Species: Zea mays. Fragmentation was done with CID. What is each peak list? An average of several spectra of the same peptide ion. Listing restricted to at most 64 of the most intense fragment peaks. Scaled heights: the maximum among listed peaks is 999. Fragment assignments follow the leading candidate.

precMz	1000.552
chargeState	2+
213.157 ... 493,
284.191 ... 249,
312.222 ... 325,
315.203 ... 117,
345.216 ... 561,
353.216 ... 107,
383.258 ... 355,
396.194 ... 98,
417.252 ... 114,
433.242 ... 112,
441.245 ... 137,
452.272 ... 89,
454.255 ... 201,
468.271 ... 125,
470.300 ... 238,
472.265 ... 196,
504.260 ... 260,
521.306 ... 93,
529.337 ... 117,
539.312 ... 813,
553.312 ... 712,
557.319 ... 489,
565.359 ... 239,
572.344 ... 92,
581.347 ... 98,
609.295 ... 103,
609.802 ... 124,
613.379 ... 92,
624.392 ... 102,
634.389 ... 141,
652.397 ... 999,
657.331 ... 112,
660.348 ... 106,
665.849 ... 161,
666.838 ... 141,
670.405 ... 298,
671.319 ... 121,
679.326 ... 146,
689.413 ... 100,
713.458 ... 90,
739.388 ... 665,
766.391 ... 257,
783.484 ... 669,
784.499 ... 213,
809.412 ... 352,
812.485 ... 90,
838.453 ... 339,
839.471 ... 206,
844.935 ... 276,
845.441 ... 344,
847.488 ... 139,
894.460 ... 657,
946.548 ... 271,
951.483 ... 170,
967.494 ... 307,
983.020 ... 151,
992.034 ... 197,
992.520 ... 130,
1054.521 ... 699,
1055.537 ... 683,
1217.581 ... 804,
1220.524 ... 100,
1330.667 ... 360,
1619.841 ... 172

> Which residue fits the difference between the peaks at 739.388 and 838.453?
Subtraction gives 99.065, which matches the residue mass of valine (V) (99.068).

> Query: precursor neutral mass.
By the relation M = (m/z − 1.00728) × 2, M is 1999.089 Da.

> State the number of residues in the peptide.
The peptide has 18 residues.

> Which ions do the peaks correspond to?
- 213.157: b2
- 284.191: internal LVA
- 312.222: b3
- 345.216: y3
- 383.258: b4
- 452.272: b5-H2O
- 539.312: b6-H2O
- 553.312: y5
- 557.319: b6
- 609.295: y10^2+
- 609.802: y10^2+ isotope
- 652.397: b7-H2O
- 657.331: y11-NH3^2+
- 665.849: y11^2+
- 670.405: b7
- 739.388: y6
- 783.484: b8
- 784.499: b8 isotope
- 809.412: y14^2+
- 838.453: y7
- 839.471: y7 isotope
- 844.935: y15^2+
- 845.441: y15^2+ isotope
- 894.460: y16^2+
- 946.548: b9
- 967.494: y8
- 992.034: parent-NH3^2+
- 992.520: parent-NH3^2+ isotope
- 1054.521: y9
- 1055.537: y9 isotope
- 1217.581: y10
- 1330.667: y11

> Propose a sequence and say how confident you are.
VLVASSILYSEVWHAIGR
Certainty: 0.99

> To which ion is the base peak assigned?
The identity of the m/z 652.397 peak is b7-H2O: the first 7 residues (VLVASSI), charge 1+ after loss of water.

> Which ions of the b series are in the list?
b2, b3, b4, b6, b7, b8 and b9.

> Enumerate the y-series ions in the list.
y3, y5, y6, y7, y8, y9, y10, y11, y14, y15 and y16.